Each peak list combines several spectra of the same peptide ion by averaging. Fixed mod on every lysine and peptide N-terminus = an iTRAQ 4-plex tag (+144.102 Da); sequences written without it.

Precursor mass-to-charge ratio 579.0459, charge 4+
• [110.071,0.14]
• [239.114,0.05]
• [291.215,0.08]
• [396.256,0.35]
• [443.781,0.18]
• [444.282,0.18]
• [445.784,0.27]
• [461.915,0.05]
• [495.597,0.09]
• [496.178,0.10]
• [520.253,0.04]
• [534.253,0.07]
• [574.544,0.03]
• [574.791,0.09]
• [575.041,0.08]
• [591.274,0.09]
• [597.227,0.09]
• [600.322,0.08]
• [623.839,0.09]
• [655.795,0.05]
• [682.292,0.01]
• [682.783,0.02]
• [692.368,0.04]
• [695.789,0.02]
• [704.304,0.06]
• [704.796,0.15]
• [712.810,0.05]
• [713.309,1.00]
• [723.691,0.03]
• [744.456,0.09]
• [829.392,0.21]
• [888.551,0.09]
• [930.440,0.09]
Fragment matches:
b11 2+: 713.309
y4 2+: 396.256
b6: 829.392
b11-NH3 2+: 704.796
imm H: 110.071
HNED internal: 496.178
precursor-NH3 4+: 574.791
b9 2+: 591.274
y10 3+: 495.597
b7: 930.440
y8 2+: 623.839
y5: 888.551
y1: 291.215
b4: 600.322
precursor-NH3 4+ isotope: 575.041
b8 2+: 534.253
b11-H2O 2+: 704.304
TH internal: 239.114
y9 3+: 461.915
b10 2+: 655.795
y9 2+: 692.368
precursor-H2O 4+: 574.544
Peptide: NNNLNDTHNEDPPMKK
Match confidence: confident
Could also be: none close
Mods: only the fixed ones
Chemical formula: C88[13C]9H157N28[15N]3O32S
Calculated mass: 2312.1545 Da
Matched intensity: 76%

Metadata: The material is from Plasmodium falciparum. Fragmentation | HCD.